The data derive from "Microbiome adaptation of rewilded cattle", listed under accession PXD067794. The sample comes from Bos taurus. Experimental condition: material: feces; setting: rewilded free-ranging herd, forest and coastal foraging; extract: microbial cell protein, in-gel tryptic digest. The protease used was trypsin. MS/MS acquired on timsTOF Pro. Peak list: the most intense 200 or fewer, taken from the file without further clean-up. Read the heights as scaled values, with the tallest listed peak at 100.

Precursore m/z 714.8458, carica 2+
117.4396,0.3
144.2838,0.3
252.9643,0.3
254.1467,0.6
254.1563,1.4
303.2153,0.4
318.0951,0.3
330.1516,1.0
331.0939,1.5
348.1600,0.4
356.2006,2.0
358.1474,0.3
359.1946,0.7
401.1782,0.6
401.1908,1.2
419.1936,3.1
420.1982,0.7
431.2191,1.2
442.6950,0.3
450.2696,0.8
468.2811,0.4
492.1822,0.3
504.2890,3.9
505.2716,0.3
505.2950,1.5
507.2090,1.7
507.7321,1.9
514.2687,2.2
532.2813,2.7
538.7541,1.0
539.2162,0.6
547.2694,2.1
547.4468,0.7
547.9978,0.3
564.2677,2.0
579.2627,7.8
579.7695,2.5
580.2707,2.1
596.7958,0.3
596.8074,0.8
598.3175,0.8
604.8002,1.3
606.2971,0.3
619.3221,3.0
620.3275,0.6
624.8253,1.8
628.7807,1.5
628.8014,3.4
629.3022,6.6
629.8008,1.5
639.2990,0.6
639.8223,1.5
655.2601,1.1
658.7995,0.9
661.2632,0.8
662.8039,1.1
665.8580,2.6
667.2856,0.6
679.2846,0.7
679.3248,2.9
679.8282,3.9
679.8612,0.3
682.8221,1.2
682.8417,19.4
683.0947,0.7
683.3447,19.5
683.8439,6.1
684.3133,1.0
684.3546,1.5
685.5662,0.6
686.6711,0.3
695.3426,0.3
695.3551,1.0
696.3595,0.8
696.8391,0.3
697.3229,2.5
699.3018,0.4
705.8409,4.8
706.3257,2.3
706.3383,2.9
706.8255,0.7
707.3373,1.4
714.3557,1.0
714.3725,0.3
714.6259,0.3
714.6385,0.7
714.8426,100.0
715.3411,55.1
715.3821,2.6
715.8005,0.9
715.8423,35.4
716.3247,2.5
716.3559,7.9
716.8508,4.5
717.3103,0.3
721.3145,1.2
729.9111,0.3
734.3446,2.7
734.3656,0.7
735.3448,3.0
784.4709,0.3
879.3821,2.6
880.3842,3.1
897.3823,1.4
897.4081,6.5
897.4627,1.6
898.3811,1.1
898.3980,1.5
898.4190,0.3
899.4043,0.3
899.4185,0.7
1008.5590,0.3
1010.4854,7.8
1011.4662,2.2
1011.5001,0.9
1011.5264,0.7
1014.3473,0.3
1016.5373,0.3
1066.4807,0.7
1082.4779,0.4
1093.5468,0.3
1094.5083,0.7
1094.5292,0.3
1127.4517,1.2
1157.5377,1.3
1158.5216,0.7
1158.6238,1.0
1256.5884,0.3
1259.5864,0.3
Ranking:
1. ATVM[Oxidation]LYDDSNKR	firm
PTMs: oxidation on M4 | Formula: C59H97N17O22S | Calculated mass: 1427.6715 Da | Matched intensity: 77% | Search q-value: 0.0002 | Precursor neutral mass: 1427.677 Da | Order not shown by the fragments: S9-N10, K11-R12
Annotation: y2 +KR 303.22, y4 +SN 504.29, y5 +D 619.32, y6 +D 734.34, y7 +Y 897.41, y8 +L 1010.49, y9 +M[Oxidation] 1157.54, y9++ 579.26, y10 +V 1256.59, y10++ 628.80, y11++ +T 679.32, b4 419.19, b5 +L 532.28, b6 +Y 695.34, y6-NH3 717.31, y7-H2O 879.38, y7-NH3 880.38, y9-CH4SO++ 547.27, b3-H2O 254.15, b4-H2O 401.19, b5-CH4SO 468.28, b5-H2O 514.27, precursor-CH4SO++ 682.84, precursor-H2O++ 705.84, precursor-NH3++ 706.33, precursor++ 714.84, int DDS 318.10, int TVM[Oxidation] 348.16, int LYDD 507.21, int M[Oxidation]LYD 539.22, b4 M+1 420.20, y4 M+1 505.30, y9++ M+1 579.77, y9++ M+2 580.27, y5 M+1 620.33, y11++ M+1 679.83, precursor-CH4SO++ M+1 683.34, precursor-CH4SO++ M+2 683.84, precursor-H2O++ M+1 706.34, precursor-NH3++ M+1 706.83, precursor++ M+1 715.34, precursor++ M+2 715.84